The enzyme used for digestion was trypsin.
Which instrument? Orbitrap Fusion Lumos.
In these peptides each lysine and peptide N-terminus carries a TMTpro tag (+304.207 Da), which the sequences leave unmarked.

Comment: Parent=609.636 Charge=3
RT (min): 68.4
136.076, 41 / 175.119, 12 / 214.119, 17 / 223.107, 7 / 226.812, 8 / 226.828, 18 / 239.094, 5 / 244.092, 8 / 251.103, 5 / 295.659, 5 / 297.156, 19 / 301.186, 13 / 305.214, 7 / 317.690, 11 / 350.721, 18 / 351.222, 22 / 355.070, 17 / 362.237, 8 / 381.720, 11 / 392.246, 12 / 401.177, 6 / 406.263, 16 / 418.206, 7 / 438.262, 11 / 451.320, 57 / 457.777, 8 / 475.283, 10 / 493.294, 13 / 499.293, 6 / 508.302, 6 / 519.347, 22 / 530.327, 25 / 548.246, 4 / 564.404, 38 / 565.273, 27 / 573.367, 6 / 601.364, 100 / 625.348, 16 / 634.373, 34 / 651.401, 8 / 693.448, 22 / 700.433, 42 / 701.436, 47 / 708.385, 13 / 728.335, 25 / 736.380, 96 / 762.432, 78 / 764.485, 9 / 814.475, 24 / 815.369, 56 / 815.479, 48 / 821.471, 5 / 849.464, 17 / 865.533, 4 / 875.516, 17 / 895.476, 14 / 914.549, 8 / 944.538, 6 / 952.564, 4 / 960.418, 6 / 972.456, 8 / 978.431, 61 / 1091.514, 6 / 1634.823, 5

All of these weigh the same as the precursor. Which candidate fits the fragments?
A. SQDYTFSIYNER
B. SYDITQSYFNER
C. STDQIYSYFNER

Select C (STDQIYSYFNER). b and y ions matched in the spectrum: 3 for A, 6 for B and 11 for C.

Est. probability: 99%
Matched peaks: 736.380 is b4, 978.431 is y7, 815.369 is y6, 136.076 is Y immonium, 565.273 is y4, 728.335 is y5, 849.464 is b5, 708.385 is a4, 493.294 is b2, 175.119 is y1, 392.246 is b1, 475.283 is b2-H2O, 305.214 is tag ion, 418.206 is y3, 960.418 is y7-H2O, 1091.514 is y8, 401.177 is y3-NH3, 821.471 is a5, 548.246 is y4-NH3
Looks chimeric with: TIDQLSTAELK (3+), giving 451.320 is y1, 519.347 is b2, 564.404 is y2, 634.373 is b3, 693.448 is y3, 762.432 is b4, 764.485 is y4, 865.533 is y5, 875.516 is b5, 952.564 is y6